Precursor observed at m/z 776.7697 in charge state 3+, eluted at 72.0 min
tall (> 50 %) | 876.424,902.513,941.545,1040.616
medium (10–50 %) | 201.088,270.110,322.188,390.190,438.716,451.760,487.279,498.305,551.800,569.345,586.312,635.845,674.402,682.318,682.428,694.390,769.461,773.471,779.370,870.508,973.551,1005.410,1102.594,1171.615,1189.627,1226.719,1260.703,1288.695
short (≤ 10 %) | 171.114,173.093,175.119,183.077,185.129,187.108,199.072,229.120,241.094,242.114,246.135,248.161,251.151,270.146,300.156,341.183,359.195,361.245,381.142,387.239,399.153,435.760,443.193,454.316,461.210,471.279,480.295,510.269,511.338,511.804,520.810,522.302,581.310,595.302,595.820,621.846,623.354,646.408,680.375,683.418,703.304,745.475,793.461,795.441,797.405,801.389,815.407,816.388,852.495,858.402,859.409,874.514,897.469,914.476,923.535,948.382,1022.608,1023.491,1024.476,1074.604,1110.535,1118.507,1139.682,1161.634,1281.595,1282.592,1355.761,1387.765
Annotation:
248.161,y2
361.245,y3
498.305,y4
569.345,y5
682.428,y6
769.461,y7
870.508,y8
435.760,y8++
941.545,y9
471.279,y9++
1040.616,y10
520.810,y10++
1139.682,y11
1226.719,y12
1355.761,y13
454.316,b4
511.338,b5
674.402,b6
773.471,b7
387.239,b7++
902.513,b8
451.760,b8++
973.551,b9
487.279,b9++
1102.594,b10
551.800,b10++
1189.627,b11
1288.695,b12
1387.765,b13
694.390,b13++
480.295,y4-H2O
852.495,y8-H2O
923.535,y9-H2O
1022.608,y10-H2O
511.804,y10-H2O++
1171.615,b11-H2O
586.312,b11-H2O++
635.845,b12-H2O++
646.408,a6
745.475,a7
874.514,a8
1074.604,a10
1161.634,a11
1260.703,a12
171.114,internal IG
173.093,internal AT
183.077,internal EA-H2O
185.129,internal LA
201.088,internal EA
229.120,internal VE
251.151,internal HL
300.156,internal VEA
Peptide call: RLAIGYVEAESVVATSLAHLTK, secure, 99%
Mass error: +1.0 ppm
Intensity explained: 64%
Bond coverage: 17 of 21
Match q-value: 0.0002
Order not shown by the fragments: R1-I4, T21-K22
Looks chimeric with: VSTAIDMTLIGNSFPPSSGEFR (3+, m/z 776.05): y1 175.119, b2 187.108, y2 322.188, b4 359.195, y6 682.318, y7 779.370, y8 876.424, y9 1023.491, y12 1281.595

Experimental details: Experimental condition: organism: Arabidopsis thaliana; strain: Columbia; material: submerged culture medium; genotype: wild type; medium: B5 liquid medium with 1% sucrose; extract: Lys-C/trypsin digest. Enzyme: trypsin. The mass spectrometer used was Q Exactive, with HCD as the fragmentation method.